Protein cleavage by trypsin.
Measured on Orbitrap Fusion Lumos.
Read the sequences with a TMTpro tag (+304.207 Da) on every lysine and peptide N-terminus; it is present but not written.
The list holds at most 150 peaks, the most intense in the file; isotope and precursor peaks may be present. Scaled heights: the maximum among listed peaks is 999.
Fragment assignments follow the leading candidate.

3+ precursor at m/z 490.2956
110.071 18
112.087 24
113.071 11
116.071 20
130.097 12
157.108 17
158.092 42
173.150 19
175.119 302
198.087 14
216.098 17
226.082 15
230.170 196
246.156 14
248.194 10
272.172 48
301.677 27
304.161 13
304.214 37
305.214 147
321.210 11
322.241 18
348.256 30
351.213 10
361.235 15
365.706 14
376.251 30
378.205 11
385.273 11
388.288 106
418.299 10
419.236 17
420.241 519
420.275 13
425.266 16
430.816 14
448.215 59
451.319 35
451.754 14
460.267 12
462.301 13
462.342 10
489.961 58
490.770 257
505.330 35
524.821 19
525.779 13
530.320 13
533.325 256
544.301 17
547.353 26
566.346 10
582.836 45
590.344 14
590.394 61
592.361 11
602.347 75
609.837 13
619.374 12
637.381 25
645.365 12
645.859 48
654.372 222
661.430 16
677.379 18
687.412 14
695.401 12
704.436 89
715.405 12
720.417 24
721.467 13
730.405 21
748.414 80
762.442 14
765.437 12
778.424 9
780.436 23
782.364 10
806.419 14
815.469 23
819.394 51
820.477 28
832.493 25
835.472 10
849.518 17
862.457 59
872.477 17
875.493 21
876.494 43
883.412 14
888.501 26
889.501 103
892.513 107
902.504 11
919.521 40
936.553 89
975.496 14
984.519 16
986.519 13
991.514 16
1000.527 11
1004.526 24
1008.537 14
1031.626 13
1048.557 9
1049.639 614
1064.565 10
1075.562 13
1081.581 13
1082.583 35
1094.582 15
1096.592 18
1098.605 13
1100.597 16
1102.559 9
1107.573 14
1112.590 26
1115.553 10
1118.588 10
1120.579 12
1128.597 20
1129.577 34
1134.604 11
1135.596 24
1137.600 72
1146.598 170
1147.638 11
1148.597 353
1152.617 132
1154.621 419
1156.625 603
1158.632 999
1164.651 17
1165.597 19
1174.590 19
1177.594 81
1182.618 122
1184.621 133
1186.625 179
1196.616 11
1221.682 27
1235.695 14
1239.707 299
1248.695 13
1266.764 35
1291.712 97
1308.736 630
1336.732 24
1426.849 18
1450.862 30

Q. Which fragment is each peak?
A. y1 +R 175.119 | y2++ +K 304.214 | y3 +N 721.467 | y3++ 361.235 | y4 +Q 849.518 | y4++ 425.266 | y5 +S 936.553 | y6 +I 1049.639 | b1 +D 420.241 | b2 +I 533.325 | b4 +SQ 748.414 | b5 +N 862.457 | y1-H2O 157.108 | y1-NH3 158.092 | y2-NH3 590.394 | y3-NH3 704.436 | y4-NH3 832.493 | y5-NH3 919.521 | y5-NH3++ 460.267 | y6-H2O 1031.626 | b3-H2O 602.347 | b4-H2O 730.405 | a2 505.330 | a3 592.361 | a4 720.417 | int SQNK 762.442 | Imm-R-NH3 112.087 | cleaved tag 305.214

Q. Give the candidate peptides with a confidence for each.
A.
  DISQNKR [0.99]

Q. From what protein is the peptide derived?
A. Heat shock 70 kDa protein 1-like (Hspa1l, P16627), residues 254 to 260 (not unique: other genes encoding it, 7).